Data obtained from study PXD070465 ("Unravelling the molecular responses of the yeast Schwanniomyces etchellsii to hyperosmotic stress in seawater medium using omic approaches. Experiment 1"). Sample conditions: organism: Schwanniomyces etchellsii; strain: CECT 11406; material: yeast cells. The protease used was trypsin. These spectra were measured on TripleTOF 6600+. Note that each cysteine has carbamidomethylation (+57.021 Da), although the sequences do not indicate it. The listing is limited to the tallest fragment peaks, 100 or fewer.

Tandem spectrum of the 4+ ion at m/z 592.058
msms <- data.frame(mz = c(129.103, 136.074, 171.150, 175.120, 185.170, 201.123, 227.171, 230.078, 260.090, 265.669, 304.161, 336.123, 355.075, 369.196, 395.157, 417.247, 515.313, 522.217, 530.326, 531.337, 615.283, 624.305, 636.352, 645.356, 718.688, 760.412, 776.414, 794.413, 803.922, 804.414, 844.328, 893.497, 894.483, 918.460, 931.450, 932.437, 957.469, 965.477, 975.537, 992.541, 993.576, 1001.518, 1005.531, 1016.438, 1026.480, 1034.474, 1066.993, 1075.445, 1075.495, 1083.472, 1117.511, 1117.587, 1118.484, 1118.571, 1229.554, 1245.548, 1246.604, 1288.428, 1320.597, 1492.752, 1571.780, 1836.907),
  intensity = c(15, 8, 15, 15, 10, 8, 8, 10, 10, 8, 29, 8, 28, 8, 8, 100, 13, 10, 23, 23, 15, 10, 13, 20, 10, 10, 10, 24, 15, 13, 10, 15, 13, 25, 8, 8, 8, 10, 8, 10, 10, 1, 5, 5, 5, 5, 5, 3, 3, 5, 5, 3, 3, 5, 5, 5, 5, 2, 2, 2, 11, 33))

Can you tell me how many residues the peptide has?
22 residues in total.

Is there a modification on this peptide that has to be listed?
None to report.

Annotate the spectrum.
m/z 175.120: y1
m/z 304.161: y2
m/z 417.247: y3
m/z 530.326: y4
m/z 265.669: y4++
m/z 645.356: y5
m/z 931.450: y8
m/z 1117.511: y10
m/z 1245.548: y11
m/z 1571.780: y14
m/z 636.352: b6
m/z 794.413: b8
m/z 893.497: b9
m/z 992.541: b10
m/z 803.922: b16++
m/z 918.460: b18++
m/z 776.414: b8-H2O
m/z 975.537: b10-NH3
m/z 201.123: int LS
m/z 230.078: int DN

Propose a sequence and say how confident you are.
#1 VLSHQASAVVKQEGGDNDLIER (almost certain, 99%)

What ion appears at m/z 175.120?
What appears at m/z 175.120 is y1, namely the last residue (R), charge 1+.